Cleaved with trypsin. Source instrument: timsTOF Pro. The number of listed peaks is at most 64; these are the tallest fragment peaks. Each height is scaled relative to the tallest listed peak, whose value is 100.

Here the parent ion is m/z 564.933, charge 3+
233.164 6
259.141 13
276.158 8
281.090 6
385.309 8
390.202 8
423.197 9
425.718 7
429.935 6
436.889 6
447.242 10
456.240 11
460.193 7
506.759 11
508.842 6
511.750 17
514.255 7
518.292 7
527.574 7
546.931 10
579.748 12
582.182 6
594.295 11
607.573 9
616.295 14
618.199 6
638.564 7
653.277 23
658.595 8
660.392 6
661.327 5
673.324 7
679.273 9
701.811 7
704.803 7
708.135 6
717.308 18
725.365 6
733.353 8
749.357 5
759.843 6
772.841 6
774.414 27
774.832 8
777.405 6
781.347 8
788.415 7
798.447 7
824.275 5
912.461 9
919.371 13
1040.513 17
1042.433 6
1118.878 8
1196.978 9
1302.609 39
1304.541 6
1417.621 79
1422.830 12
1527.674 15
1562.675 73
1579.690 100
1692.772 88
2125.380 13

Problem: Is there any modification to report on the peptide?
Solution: None.

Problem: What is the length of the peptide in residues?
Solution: 13 amino acid residues.

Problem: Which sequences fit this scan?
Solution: LFERIDHEFDDEK
Probability correct: 0.99
Runners-up: none

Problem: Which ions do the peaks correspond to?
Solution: 233.164: a2, 276.158: y2, 390.202: b3, 456.240: b7++, 460.193: y7++, 594.295: b9++, 653.277: y5, 774.414: b6, 781.347: y12-H2O++, 919.371: y7, 1040.513: b8, 1302.609: b10, 1562.675: y12-NH3, 1579.690: y12

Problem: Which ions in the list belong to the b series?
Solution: b3, b6, b7, b8, b9 and b10.

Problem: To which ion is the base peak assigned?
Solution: The m/z 1579.690 peak is y12, meaning the last 12 residues (FERIDHEFDDEK), charge 1+.